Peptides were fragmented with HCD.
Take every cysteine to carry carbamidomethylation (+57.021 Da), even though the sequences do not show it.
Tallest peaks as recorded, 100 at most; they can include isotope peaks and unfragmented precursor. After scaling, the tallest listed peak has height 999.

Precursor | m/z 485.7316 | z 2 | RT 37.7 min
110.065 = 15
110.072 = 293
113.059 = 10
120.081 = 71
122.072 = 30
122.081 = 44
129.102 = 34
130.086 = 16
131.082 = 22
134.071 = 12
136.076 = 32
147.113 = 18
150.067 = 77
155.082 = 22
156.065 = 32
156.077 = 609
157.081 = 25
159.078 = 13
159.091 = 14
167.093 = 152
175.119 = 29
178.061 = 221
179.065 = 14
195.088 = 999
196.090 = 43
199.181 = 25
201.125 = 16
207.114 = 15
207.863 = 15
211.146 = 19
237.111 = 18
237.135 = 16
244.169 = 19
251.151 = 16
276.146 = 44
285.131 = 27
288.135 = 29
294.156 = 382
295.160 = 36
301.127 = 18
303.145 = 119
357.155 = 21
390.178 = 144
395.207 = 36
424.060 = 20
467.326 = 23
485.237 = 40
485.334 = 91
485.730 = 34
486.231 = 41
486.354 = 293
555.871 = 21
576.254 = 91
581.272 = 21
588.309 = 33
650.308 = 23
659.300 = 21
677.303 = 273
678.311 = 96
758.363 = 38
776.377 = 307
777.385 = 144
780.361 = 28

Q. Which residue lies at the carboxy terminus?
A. Histidine, i.e. H.

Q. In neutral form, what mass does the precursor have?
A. With 1.00728 as the proton mass, (m/z − 1.00728) × 2 = 969.449 Da.

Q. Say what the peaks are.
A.
- immonium H, 110.07
- immonium F, 120.08
- y1+, 156.08
- y1+ 13C, 157.08
- immonium W, 159.09
- a2+, 167.09
- b2+, 195.09
- b2+ 13C, 196.09
- VT internal, 201.13
- HV internal, 237.14
- b3-H2O+, 276.15
- TW internal, 288.14
- b3+, 294.16
- b3+ 13C, 295.16
- y2+, 303.15
- y3+, 390.18
- b4+, 395.21
- precursor++, 485.73
- precursor++ 13C, 486.23
- y4+, 576.25
- b6-H2O+, 650.31
- y5-H2O+, 659.30
- y5+, 677.30
- y5+ 13C, 678.31
- y6-H2O+, 758.36
- y6+, 776.38
- y6+ 13C, 777.39

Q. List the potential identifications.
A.
1) GHVTWSFH [very high]